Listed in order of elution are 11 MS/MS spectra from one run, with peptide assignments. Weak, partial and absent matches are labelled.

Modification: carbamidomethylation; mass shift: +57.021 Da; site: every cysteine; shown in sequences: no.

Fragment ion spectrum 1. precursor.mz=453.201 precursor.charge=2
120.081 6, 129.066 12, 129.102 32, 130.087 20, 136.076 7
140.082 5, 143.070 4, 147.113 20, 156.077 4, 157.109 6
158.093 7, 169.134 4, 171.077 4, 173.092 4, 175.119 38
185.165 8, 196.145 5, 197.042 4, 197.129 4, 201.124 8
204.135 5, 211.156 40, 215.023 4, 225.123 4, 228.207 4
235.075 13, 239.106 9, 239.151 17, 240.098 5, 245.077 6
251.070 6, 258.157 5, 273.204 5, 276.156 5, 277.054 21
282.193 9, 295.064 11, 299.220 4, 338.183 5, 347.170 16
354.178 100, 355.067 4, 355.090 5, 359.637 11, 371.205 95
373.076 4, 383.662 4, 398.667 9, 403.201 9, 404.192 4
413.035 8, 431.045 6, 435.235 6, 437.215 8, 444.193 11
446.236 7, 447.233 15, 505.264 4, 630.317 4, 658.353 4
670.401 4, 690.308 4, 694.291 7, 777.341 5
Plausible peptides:
- QSDEVGDR | 90%
Modified residues: none | Chemical formula: C34H56N12O17 | Measured neutral mass: 904.387 Da
Matched peaks: {"y1": 175.119, "y3": 347.170, "y4": 446.236, "y6": 690.308, "y7": 777.341, "y1-H2O": 157.109, "y1-NH3": 158.093, "precursor-H2O^2": 444.193}

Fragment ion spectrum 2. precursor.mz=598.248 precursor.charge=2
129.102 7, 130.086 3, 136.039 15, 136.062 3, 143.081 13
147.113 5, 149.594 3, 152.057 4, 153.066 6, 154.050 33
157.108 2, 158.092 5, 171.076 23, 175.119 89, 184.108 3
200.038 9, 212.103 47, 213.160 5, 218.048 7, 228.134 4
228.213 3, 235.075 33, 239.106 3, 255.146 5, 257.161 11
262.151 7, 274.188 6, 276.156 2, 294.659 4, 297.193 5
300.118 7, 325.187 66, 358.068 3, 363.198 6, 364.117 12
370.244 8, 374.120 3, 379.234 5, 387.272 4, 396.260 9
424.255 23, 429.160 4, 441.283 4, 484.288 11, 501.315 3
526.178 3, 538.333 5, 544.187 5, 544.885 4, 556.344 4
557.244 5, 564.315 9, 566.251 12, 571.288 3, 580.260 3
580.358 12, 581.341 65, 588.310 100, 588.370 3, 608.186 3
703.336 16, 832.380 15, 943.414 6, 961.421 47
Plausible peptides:
- SM[Oxidation]EEDPQTSR | 99%
Modified residues: oxidation on M2 | Chemical formula: C45H74N14O22S | Measured neutral mass: 1194.481 Da
Matched peaks: {"y1": 175.119, "y2": 262.151, "y3": 363.198, "y5": 588.310, "y5^2": 294.659, "y6": 703.336, "y7": 832.380, "y8": 961.421, "b2": 235.075, "b3": 364.117, "b5": 608.186, "y1-H2O": 157.108, "y1-NH3": 158.092, "y5-NH3": 571.288, "y8-H2O": 943.414, "b2-CH4SO": 171.076, "b3-CH4SO": 300.118, "b4-CH4SO": 429.160, "b5-CH4SO": 544.187, "precursor-CH4SO^2": 566.251, "int. EED": 374.120}

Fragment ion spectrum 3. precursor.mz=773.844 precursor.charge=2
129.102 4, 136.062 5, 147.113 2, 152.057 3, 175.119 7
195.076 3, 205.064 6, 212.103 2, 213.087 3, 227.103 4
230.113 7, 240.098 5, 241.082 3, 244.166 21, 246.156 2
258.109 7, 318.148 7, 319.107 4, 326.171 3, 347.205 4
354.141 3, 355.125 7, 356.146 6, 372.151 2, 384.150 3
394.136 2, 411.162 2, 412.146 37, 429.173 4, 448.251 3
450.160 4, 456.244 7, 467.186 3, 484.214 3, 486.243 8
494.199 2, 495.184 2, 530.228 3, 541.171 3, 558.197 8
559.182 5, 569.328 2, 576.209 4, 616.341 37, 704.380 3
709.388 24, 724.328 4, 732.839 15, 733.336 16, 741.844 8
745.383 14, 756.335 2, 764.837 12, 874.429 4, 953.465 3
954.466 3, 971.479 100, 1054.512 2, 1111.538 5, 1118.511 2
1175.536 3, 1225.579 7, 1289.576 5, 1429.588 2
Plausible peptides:
- QENGM[Oxidation]PEEPATTAR | 99%
Modified residues: oxidation on M5 | Chemical formula: C61H99N19O26S | Measured neutral mass: 1545.673 Da
Matched peaks: {"y1": 175.119, "y2": 246.156, "y3": 347.205, "y4": 448.251, "y6": 616.341, "y7": 745.383, "y8": 874.429, "y9": 971.479, "y9^2": 486.243, "y10": 1118.511, "y11": 1175.536, "y12": 1289.576, "b2": 258.109, "b3": 372.151, "b4": 429.173, "b5": 576.209, "y9-H2O": 953.465, "y10-CH4SO": 1054.512, "y11-CH4SO": 1111.538, "y12-CH4SO": 1225.579, "b2-H2O": 240.098, "b2-NH3": 241.082, "b3-H2O": 354.141, "b3-NH3": 355.125, "b4-H2O": 411.162, "b4-NH3": 412.146, "b5-H2O": 558.197, "b5-NH3": 559.182, "a2": 230.113, "precursor-CH4SO^2": 741.844, "precursor-H2O^2": 764.837, "int. GM[Oxidation]": 205.064, "int. PE": 227.103, "int. NGM[Oxidation]": 319.107, "int. PEE": 356.146, "y9-H2O 13C": 954.466}

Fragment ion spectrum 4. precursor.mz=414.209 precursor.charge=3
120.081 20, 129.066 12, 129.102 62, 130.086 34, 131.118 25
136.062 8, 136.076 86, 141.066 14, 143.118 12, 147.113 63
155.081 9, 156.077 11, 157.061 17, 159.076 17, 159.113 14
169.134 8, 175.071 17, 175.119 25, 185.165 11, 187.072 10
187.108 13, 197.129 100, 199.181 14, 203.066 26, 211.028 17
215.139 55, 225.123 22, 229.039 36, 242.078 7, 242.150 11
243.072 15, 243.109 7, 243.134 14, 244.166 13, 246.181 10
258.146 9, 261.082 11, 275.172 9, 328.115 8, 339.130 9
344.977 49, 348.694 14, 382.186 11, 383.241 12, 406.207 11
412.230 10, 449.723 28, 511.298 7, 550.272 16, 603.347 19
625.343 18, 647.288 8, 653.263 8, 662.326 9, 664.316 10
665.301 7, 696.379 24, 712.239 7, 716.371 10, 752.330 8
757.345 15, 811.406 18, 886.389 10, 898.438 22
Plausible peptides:
- LQLEETDHQK | 80%
Measured neutral mass: 1239.605 Da
Matched peaks: {"y1": 147.113, "y2": 275.172, "y3": 412.230, "y6": 757.345, "y7": 886.389, "b2": 242.150, "y1-H2O": 129.102, "y1-NH3": 130.086, "y2-NH3": 258.146, "b2-NH3": 225.123}
Likely interfering peptide: ELVSDANQHVK (3+), giving b2 243.134, y2 246.181, y3 383.241, y4 511.298, y5 625.343, y6 696.379, y7 811.406, y8 898.438

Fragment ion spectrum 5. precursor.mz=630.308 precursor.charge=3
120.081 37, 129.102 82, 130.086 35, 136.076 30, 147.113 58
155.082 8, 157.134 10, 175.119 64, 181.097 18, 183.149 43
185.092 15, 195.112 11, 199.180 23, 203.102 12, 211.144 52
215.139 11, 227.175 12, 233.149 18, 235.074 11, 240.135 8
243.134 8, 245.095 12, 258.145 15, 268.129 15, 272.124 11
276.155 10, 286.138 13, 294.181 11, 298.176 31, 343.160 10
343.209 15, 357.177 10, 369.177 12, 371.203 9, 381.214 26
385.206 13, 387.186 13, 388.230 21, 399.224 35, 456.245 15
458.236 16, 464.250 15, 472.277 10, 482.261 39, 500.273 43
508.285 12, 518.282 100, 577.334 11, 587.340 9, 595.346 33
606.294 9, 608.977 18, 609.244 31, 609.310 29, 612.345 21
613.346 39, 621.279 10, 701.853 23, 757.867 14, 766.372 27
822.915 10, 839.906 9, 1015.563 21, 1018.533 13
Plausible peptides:
- M[Oxidation]PIEGSENPERPFLEK | 90%
Modified residues: oxidation on M1 | Chemical formula: C82H129N21O28S | Measured neutral mass: 1887.902 Da
Matched peaks: {"y1": 147.113, "y2": 276.155, "y8": 1015.563, "y8^2": 508.285, "y12^2": 701.853, "y13^2": 766.372, "y14^2": 822.915, "b2": 245.095, "y1-H2O": 129.102, "y1-NH3": 130.086, "y2-H2O": 258.145, "y13-NH3^2": 757.867, "b2-CH4SO": 181.097, "b3-CH4SO": 294.181, "precursor-CH4SO^3": 608.977, "immonium F": 120.081, "precursor-CH4SO^3 13C": 609.310}

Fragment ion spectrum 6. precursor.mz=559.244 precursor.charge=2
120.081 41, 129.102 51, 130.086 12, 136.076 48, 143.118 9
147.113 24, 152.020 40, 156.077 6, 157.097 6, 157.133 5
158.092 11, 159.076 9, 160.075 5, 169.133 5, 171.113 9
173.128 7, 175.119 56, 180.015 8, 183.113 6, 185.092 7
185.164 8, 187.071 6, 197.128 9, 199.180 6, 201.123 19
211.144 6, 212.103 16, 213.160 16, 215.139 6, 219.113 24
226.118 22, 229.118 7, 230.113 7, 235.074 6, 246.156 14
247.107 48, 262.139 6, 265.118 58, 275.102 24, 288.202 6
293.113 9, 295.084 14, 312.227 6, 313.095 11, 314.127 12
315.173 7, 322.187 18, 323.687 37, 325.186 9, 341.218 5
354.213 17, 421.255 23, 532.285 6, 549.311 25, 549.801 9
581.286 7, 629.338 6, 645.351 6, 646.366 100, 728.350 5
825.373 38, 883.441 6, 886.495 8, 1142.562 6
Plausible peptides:
- EYCPM[Oxidation]VFR | 95%
Modified residues: oxidation on M5 | Chemical formula: C49H72N12O14S2 | Measured neutral mass: 1116.473 Da
Matched peaks: {"y1": 175.119, "y2": 322.187, "y3": 421.255, "y6": 825.373, "b2": 293.113, "y1-NH3": 158.092, "b2-H2O": 275.102, "a2": 265.118, "immonium F": 120.081, "immonium Y": 136.076}

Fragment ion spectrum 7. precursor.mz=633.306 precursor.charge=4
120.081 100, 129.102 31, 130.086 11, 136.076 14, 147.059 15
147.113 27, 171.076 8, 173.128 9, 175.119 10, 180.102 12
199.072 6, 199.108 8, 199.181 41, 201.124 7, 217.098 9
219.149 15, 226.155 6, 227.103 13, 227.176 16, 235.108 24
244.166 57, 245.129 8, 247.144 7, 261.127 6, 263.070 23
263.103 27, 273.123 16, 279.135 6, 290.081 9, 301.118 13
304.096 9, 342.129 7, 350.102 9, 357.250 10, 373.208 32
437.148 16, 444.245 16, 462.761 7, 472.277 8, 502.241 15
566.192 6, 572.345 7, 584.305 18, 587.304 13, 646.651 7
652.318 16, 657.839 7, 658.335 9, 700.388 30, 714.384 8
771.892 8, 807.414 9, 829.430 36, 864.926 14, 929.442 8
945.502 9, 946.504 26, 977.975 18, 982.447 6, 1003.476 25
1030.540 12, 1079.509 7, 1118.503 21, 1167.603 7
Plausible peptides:
- ILM[Oxidation]DSPEDADLFHSEEIKAPEK | 95%
Modified residues: oxidation on M3 | Chemical formula: C110H172N26O40S | Measured neutral mass: 2529.195 Da
Matched peaks: {"y1": 147.113, "y3": 373.208, "y4": 444.245, "y5": 572.345, "y9": 1030.540, "y10": 1167.603, "y10^2": 584.305, "y11^2": 657.839, "y12^2": 714.384, "y13^2": 771.892, "y14^2": 807.414, "y15^2": 864.926, "y16^2": 929.442, "y17^2": 977.975, "y17^3": 652.318, "b2": 227.176, "b19^2": 1079.509, "y1-H2O": 129.102, "y1-NH3": 130.086, "a2": 199.181, "int. PED": 342.129, "int. M[Oxidation]DS": 350.102, "immonium F": 120.081, "y11^2 13C": 658.335}

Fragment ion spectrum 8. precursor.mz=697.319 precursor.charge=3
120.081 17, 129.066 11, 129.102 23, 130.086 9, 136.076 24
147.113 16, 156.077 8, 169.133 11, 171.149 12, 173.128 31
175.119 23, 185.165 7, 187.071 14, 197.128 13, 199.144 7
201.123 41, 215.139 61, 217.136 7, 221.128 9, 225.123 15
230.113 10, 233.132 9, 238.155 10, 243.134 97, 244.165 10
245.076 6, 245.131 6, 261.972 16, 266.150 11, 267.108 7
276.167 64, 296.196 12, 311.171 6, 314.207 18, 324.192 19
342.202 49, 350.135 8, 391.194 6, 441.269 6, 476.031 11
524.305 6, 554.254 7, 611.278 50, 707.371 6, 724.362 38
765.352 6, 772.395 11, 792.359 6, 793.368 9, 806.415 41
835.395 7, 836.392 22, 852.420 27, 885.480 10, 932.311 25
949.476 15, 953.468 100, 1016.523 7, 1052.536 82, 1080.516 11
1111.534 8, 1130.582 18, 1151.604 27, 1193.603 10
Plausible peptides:
- GAEDDLNTVAAGTM[Oxidation]TGM[Oxidation]LYK | 60%
Measured neutral mass: 2088.935 Da
Matched peaks: {"y1": 147.113, "b2": 129.066, "y1-H2O": 129.102, "y1-NH3": 130.086, "a3": 230.113, "immonium Y": 136.076}
Likely interfering peptide: ELVVTQLGYDTR (2+), giving y1 175.119, b2 243.134, y2 276.167, b3 342.202, y3 391.194, b4 441.269, y4 554.254, y5 611.278, y6 724.362, y7 852.420, y8 953.468, y9 1052.536, y10 1151.604

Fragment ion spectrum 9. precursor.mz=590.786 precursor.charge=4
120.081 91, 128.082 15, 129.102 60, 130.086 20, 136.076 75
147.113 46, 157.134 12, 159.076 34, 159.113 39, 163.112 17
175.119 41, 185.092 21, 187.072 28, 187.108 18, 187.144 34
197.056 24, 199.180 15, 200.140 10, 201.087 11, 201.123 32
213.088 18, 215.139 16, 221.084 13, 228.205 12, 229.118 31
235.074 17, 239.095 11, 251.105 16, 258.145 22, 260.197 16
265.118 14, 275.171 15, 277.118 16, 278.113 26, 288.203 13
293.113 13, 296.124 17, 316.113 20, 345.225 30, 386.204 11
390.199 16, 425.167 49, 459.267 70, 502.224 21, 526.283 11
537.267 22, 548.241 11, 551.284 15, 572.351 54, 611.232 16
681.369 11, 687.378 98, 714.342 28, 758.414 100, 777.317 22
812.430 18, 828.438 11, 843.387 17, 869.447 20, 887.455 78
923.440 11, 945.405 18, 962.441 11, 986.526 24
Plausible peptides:
- RDETM[Oxidation]QPAKPSFLEYFEQK | 90%
Modified residues: oxidation on M5 | Chemical formula: C105H158N26O34S | Measured neutral mass: 2359.115 Da
Matched peaks: {"y1": 147.113, "y2": 275.171, "y4": 551.284, "y5": 714.342, "y6": 843.387, "b4": 502.224, "b6": 777.317, "b8": 945.405, "y1-H2O": 129.102, "y1-NH3": 130.086, "y2-NH3": 258.145, "y3-H2O": 386.204, "int. FLE": 390.199, "immonium F": 120.081, "immonium Y": 136.076}

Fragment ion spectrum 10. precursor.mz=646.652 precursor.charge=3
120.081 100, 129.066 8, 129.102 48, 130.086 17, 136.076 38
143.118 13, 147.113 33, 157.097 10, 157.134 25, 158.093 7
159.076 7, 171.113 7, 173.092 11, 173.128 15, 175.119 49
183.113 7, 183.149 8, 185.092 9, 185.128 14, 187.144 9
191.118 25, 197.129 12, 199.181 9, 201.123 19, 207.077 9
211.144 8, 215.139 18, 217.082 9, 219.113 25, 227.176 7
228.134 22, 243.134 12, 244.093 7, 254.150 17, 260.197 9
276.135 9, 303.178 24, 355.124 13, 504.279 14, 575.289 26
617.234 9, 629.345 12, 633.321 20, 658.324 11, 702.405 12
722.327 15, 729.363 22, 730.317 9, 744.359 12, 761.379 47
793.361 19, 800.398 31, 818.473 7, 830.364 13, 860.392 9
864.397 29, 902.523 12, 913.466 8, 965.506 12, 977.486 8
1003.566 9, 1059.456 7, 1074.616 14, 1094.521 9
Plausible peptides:
- EDQFQLSLLAAM[Oxidation]GNTQR | 90%
Modified residues: oxidation on M12 | Chemical formula: C81H132N24O29S | Measured neutral mass: 1936.934 Da
Matched peaks: {"y1": 175.119, "y2": 303.178, "y5": 575.289, "y6": 722.327, "y7": 793.361, "y8": 864.397, "y9": 977.486, "y1-NH3": 158.093, "y6-CH4SO": 658.324, "y7-CH4SO": 729.363, "y8-CH4SO": 800.398, "b3-H2O": 355.124, "b7-H2O": 830.364, "a2": 217.082, "immonium F": 120.081}

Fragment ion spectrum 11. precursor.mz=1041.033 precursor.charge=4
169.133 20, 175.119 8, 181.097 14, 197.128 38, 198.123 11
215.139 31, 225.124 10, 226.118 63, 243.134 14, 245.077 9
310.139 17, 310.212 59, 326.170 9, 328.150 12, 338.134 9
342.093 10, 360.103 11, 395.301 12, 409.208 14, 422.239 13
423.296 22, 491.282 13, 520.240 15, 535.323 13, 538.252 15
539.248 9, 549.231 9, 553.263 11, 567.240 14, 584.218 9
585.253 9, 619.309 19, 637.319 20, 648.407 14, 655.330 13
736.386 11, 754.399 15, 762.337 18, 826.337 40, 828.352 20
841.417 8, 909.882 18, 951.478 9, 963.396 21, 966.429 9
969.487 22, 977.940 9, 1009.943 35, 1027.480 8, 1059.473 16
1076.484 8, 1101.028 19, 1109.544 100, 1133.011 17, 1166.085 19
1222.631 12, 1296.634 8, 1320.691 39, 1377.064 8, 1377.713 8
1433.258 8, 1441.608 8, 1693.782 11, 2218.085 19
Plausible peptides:
- EPEVTVVSQPTEPQPVLIPSININSDSGENKEEIGSLSK | 90%
Modified residues: none | Chemical formula: C179H294N46O67 | Measured neutral mass: 4160.103 Da
Matched peaks: {"y5": 491.282, "y16": 1693.782, "y21": 2218.085, "y21^2": 1109.544, "y22^2": 1166.085, "y23^2": 1222.631, "y25^2": 1320.691, "y27^2": 1433.258, "b6": 655.330, "b7": 754.399, "b9": 969.487, "b12": 1296.634, "y21-NH3^2": 1101.028, "b3-H2O": 338.134, "b5-H2O": 538.252, "b6-H2O": 637.319, "b7-H2O": 736.386, "b9-H2O": 951.478, "a3": 328.150, "int. PVL": 310.212, "int. PEV": 326.170, "int. PQPV": 422.239, "int. PVLI": 423.296, "int. PQPVL": 535.323, "int. PTEPQ": 553.263, "int. PQPVLI": 648.407}

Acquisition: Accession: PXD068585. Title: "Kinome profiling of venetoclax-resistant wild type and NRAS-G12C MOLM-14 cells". Sample origin: Homo sapiens. Sample conditions: strain: MOLM-14; material: cells; genotype: NRAS G12C; extract: multiplexed kinase inhibitor bead enrichment. The sample was digested using trypsin. Spectra were acquired by HCD fragmentation; the instrument was Q Exactive HF.